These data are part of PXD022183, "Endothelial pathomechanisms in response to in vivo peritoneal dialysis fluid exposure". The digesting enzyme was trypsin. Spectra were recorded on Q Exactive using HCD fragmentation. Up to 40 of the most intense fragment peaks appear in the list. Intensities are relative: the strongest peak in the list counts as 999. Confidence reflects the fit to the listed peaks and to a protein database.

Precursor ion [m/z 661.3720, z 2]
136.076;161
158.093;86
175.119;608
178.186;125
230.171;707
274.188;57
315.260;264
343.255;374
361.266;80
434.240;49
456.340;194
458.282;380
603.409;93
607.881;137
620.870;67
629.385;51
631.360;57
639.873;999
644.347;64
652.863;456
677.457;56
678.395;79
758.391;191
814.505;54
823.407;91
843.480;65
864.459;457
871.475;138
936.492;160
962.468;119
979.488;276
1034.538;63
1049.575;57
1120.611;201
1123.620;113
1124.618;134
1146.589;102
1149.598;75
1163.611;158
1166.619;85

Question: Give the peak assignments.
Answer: 136.076 is imm. Y, 158.093 is y1-NH3, 175.119 is y1, 230.171 is intact tag, 315.260 is a1, 343.255 is b1, 434.240 is y3-NH3, 458.282 is b2, 644.347 is b4, 652.863 is prec-NH3^2, 678.395 is y5, 758.391 is b5, 843.480 is a6, 864.459 is y7, 871.475 is b6, 962.468 is y8-NH3, 979.488 is y8, 1034.538 is b7

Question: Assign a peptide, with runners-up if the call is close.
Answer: [TMT6plex]-LDGENIYIR, secure, 99%

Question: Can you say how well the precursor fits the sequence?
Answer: Using the theoretical m/z of 661.3693, one obtains an error of +4.1 ppm.

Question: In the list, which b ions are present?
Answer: b1, b2, b4, b5, b6 and b7.